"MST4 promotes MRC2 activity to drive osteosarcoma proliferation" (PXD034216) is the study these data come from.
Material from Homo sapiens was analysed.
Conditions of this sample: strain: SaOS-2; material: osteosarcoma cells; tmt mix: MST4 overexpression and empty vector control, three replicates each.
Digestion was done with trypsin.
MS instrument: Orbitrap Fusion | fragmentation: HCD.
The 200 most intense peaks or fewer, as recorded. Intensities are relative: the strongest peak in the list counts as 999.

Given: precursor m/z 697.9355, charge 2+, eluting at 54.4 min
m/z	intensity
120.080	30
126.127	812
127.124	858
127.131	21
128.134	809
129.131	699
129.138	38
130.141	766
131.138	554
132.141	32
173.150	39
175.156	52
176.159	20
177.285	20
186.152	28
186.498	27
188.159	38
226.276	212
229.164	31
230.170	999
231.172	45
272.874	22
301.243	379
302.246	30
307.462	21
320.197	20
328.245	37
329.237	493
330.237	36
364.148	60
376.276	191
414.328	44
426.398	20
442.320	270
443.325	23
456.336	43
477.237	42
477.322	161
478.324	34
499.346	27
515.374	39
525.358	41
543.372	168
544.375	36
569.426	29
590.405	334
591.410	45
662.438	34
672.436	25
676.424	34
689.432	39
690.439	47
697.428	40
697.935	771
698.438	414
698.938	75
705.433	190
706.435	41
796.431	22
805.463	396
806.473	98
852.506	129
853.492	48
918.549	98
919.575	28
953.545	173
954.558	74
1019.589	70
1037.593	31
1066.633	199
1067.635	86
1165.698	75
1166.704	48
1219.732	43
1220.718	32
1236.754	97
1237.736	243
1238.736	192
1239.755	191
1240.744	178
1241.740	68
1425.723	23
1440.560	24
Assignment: [TMT6plex]-VLTFDLTK[TMT6plex] 99%
PTMs: a TMT 6/10/11-plex tag on the N-terminus and a TMT 6/10/11-plex tag on K8 | Formula: C60[13C]8H113N11[15N]2O17 | Error: -1.6 ppm | Bonds covered: 7 of 7 | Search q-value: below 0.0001 | Protein's organism: Homo sapiens | Measured neutral mass: 1393.856 Da | Order not shown by the fragments: none
Peak identities: cleaved tag at 230.170; reporter at 127.124; reporter at 126.127; reporter at 128.134; precursor++ at 697.935; reporter at 130.141; reporter at 129.131; reporter at 131.138; b1 at 329.237; precursor++ iso1 at 698.438; b5 at 805.463; a1 at 301.243; y3 at 590.405; b2 at 442.320; y7 at 1066.633; y1 at 376.276; y4 at 705.433; y6 at 953.545; b3 at 543.372; y2 at 477.322; y5 at 852.506; b6 at 918.549; b5 iso1 at 806.473; y7 iso1 at 1067.635; precursor++ iso2 at 698.938; b7 at 1019.589; internal TFD at 364.148; b4 at 690.439; y3 iso1 at 591.410; cleaved tag iso1 at 231.172; a2 at 414.328; y4 iso1 at 706.435; b3-H2O at 525.358; a3 at 515.374; reporter at 129.138; b1 iso1 at 330.237; b3 iso1 at 544.375; y2 iso1 at 478.324; a4 at 662.438; reporter iso1 at 132.141; immonium F at 120.080; a1 iso1 at 302.246; b2 iso1 at 443.325; reporter at 127.131